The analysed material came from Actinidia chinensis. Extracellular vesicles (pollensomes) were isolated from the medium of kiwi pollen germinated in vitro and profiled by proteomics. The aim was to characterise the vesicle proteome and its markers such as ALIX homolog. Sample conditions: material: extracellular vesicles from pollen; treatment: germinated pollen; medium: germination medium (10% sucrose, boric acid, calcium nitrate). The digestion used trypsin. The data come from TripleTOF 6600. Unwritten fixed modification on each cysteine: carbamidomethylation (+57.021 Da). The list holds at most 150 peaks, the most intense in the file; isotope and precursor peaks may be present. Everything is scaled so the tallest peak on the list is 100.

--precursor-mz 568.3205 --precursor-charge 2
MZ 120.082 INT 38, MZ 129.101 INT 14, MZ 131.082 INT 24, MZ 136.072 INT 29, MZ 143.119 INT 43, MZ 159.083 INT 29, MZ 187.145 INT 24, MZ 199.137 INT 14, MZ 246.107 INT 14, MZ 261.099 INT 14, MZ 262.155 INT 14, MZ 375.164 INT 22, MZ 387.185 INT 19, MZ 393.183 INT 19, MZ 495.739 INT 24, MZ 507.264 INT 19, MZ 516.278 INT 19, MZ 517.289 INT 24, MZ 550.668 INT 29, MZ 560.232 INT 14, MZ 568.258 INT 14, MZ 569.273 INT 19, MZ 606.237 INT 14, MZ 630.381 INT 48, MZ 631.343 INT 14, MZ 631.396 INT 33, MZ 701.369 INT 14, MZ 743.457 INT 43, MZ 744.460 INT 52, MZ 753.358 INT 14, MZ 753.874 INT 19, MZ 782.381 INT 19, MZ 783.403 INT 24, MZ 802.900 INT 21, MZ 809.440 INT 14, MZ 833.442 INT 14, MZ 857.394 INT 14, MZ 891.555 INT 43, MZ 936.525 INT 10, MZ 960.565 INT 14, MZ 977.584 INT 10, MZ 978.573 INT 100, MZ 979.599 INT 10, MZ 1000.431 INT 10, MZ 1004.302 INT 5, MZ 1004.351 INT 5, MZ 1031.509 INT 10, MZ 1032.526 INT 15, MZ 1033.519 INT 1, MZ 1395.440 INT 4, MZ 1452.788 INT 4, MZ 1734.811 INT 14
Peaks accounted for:
y4	517.29
y5 +I	630.38
y6 +L	743.46
y8 +SF	977.58
b3 +SAS	246.11
b4 +F	393.18
y1-H2O	129.10
y3-NH3	387.19
b4-H2O	375.16
a2	131.08
immonium F	120.08
Ranked matches:
1) SASFLILEQK: high
Formula: C52H86N12O16 | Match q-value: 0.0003 | Order not shown by the fragments: S1-A2, L7-K10